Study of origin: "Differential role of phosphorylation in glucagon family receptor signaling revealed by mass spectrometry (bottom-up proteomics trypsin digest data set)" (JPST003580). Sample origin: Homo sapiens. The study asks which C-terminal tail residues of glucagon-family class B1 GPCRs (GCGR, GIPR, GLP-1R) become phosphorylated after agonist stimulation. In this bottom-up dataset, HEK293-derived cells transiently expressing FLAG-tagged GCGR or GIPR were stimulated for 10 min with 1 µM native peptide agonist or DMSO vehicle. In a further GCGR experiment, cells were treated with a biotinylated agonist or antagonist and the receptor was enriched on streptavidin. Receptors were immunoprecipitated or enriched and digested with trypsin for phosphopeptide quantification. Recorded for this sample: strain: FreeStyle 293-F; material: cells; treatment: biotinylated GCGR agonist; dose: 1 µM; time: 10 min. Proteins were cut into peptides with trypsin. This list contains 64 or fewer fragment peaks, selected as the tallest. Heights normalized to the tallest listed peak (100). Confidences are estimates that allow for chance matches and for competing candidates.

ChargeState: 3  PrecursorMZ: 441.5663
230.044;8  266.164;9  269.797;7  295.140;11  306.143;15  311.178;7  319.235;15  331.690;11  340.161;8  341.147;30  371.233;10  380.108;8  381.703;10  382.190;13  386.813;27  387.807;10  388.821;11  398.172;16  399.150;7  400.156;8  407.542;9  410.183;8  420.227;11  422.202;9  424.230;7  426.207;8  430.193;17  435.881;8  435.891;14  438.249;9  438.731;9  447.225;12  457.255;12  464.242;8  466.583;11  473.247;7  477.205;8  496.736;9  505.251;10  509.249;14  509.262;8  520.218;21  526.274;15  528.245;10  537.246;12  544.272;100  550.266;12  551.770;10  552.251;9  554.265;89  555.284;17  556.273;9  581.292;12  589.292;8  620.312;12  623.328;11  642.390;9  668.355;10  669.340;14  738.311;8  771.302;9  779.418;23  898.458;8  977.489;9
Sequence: [Carbamidomethyl]-RPENPKPQDGK - strong
Mods: carbamidomethylation on the N-terminus
Calculated monoisotopic mass: 1321.6739 Da
Explained intensity: 41%
Backbone bonds with an ion: 5 of 10
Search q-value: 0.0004
Protein match: Y-box-binding protein 1 (YBX1, P67809)
Organism: Homo sapiens
Measured neutral mass: 1321.677 Da
Order not shown by the fragments: E3-N4, P5-K6, Q8-K11
Labelled peaks: 447.225 -> y_4; 544.272 -> y_5; 555.284 -> y_10²⁺; 311.178 -> b_2; 554.265 -> b_4; 779.418 -> b_6; 438.731 -> b_7²⁺; 430.193 -> y_4-NH3; 537.246 -> b_4-NH3; 381.703 -> b_6-NH3²⁺; 551.770 -> b_9-NH3²⁺; 526.274 -> a_4; 435.891 -> precursor-NH3³⁺; 341.147 -> internal-PEN